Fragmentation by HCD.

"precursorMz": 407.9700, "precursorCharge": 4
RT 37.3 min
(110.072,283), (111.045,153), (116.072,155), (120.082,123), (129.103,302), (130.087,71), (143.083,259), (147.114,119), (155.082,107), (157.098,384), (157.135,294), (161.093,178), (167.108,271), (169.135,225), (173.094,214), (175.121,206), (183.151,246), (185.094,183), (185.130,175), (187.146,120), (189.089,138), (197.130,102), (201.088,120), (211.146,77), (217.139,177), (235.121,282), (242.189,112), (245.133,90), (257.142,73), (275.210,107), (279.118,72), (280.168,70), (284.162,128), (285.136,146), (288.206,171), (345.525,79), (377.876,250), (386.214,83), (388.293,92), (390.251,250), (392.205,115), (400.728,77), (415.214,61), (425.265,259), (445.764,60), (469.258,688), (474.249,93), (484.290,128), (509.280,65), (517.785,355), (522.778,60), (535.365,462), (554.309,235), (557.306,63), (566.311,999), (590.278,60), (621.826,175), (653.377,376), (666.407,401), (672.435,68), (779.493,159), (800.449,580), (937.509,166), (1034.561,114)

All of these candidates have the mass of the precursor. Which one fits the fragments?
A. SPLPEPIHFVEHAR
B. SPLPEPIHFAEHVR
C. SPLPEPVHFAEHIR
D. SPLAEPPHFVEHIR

It's D: SPLAEPPHFVEHIR.

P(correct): 90%
Fragment assignments:
mz,ion
110.072,H immonium
120.082,F immonium
157.098,a2+
157.135,int. LA-CO
173.094,int. AE-CO
175.121,y1+
183.151,int. PL-CO
185.094,b2+
185.130,int. LA
201.088,int. AE
211.146,int. PL
235.121,int. PH
257.142,int. HF-CO
280.168,b3-H2O+
285.136,int. HF
288.206,y2+
345.525,y8+++
377.876,y9+++
386.214,y13++++
400.728,y6++
415.214,b8++
425.265,y3+
469.258,y7++
517.785,y8++
554.309,y4+
557.306,y9-H2O++
566.311,y9++
621.826,y10-H2O++
653.377,y5+
800.449,y6+
937.509,y7+
1034.561,y8+